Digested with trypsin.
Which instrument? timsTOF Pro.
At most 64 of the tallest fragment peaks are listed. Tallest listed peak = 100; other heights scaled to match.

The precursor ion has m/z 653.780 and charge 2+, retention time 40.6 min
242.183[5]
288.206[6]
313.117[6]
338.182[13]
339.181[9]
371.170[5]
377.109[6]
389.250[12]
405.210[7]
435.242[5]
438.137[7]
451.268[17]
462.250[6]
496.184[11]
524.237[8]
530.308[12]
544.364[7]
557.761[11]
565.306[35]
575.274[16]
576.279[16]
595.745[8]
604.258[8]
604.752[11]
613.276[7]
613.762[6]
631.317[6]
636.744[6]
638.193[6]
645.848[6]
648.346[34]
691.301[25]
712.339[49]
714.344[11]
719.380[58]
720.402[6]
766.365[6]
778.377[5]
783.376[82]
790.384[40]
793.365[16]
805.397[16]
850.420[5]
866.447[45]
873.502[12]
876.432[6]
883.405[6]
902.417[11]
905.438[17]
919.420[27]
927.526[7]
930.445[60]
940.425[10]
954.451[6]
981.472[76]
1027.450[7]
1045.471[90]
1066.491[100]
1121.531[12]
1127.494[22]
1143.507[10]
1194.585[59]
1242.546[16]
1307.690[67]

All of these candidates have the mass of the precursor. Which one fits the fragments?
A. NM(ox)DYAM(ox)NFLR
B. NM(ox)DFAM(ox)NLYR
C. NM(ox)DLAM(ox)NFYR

Option B.

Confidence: very strong
Fragment ions:
338.182  y2+
377.109  b3+
451.268  y3+
565.306  y4+
648.346  y5-CH4SO+
712.339  y5+
719.380  y6-CH4SO+
783.376  y6+
866.447  y7-CH4SO+
930.445  y7+
981.472  y8-CH4SO+
1027.450  y8-H2O+
1045.471  y8+
Probably co-isolated: IKFEMEQNLR/2 at m/z 654.34, with b2+ 242.183, b3+ 389.250, b6+ 778.377, y6+ 790.384, y7+ 919.420, y8+ 1066.491, y9+ 1194.585